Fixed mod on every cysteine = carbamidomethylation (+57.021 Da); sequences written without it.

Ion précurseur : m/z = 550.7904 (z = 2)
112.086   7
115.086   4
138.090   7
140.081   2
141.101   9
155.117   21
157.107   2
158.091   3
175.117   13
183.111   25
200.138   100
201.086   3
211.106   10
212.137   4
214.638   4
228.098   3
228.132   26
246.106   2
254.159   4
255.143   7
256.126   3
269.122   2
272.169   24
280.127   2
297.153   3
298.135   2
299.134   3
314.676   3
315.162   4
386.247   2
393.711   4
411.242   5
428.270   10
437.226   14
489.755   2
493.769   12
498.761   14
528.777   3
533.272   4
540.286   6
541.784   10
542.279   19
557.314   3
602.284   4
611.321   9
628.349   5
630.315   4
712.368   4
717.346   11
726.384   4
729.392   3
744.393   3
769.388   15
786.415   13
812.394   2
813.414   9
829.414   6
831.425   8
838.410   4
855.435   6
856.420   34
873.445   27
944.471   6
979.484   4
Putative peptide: NLSGTAERPR
Est. probability: 0.99
Runners-up: n/a
PTMs: none
Monoisotopic mass: 1099.5734 Da
Precursor error: -6.5 ppm
From protein: Large ribosomal subunit protein uL18 (rplR, P46788)
Protein positions: 28-37
Protein's organism: Streptomyces coelicolor
Residues the ladder does not order: none
Assigned peaks: 200.138 = a(2) | 856.420 = y(8)-17 | 873.445 = y(8) | 228.132 = b(2) | 272.169 = y(2) | 542.279 = precursor-17^2 | 769.388 = y(7)-17 | 437.226 = y(8)^2 | 175.117 = y(1) | 786.415 = y(7) | 493.769 = y(9)^2 | 428.270 = y(3) | 211.106 = b(2)-17 | 541.784 = precursor-18^2 | 611.321 = y(5)-17 | 112.086 = R-17 immonium | 255.143 = y(2)-17 | 829.414 = b(8) | 540.286 = y(4)-17 | 855.435 = y(8)-18 | 411.242 = y(3)-17 | 628.349 = y(5) | 315.162 = b(3) | 254.159 = y(2)-18 | 393.711 = y(7)^2 | 712.368 = y(6)-17 | 729.392 = y(6) | 297.153 = b(3)-18 | 314.676 = y(5)^2 | 158.091 = y(1)-17 | 201.086 = internal-AE | 557.314 = y(4) | 246.106 = internal-SGT | 298.135 = b(3)-17 | 157.107 = y(1)-18

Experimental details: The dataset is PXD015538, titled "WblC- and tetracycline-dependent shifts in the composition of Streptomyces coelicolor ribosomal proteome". Organism: Streptomyces coelicolor A3(2). Sample conditions: strain: A3(2); material: 70S ribosome fraction; genotype: wblC deletion mutant; treatment: tetracycline; dose: 0.25 µg/ml; time: 2 h. The proteins underwent trypsin digestion. Instrument used: Q Exactive. Fragmentation used: HCD.